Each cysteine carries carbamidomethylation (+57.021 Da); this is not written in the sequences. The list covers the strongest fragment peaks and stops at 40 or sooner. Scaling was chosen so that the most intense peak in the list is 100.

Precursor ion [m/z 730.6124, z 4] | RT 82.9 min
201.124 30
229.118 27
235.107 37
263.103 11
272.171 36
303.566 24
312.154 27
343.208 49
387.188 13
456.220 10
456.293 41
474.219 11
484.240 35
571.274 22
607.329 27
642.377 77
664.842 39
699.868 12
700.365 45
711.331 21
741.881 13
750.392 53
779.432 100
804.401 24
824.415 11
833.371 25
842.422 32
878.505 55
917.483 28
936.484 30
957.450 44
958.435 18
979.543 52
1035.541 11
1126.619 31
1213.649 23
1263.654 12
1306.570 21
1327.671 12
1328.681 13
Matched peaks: {"y2": 272.171, "y3": 343.208, "y4": 456.293, "y5": 642.377, "y6": 779.432, "y7": 878.505, "y8": 979.543, "y9": 1126.619, "y10": 1213.649, "y10++": 607.329, "y12++": 699.868, "y13++": 750.392, "b4": 387.188, "b5": 474.219, "b6": 571.274, "b9": 842.422, "b10": 957.450, "b13": 1306.570, "y13-NH3++": 741.881, "b8-H2O": 711.331, "b9-H2O": 824.415, "internal TV": 201.124, "internal LD": 229.118, "internal FS": 235.107, "internal DF": 263.103, "internal PTGID": 484.240, "y12++ 13C": 700.365}
Sequence: TGLDSPTGIDFSDITANSFTVHWIAPR via the M+1 peak (0.70); else TGLDSPTGIDFSDITAN[+0.9840]SFTVHWIAPR (0.15)
From protein: Fibronectin (FN1, P02751); Residues: 1447-1473; Taxon: Homo sapiens

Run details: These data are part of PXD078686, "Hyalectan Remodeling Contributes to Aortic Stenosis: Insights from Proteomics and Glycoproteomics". Sampled organism(s): Homo sapiens. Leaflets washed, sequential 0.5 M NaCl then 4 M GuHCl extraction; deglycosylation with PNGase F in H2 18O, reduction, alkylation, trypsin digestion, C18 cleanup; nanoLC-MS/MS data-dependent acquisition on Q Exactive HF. Sample details: material: aortic valve leaflet; extract: 4 M guanidine hydrochloride extract (core matrisome), deglycosylated. Digestion enzyme: trypsin. The measurements used Q Exactive HF as the mass spectrometer and HCD for fragmentation.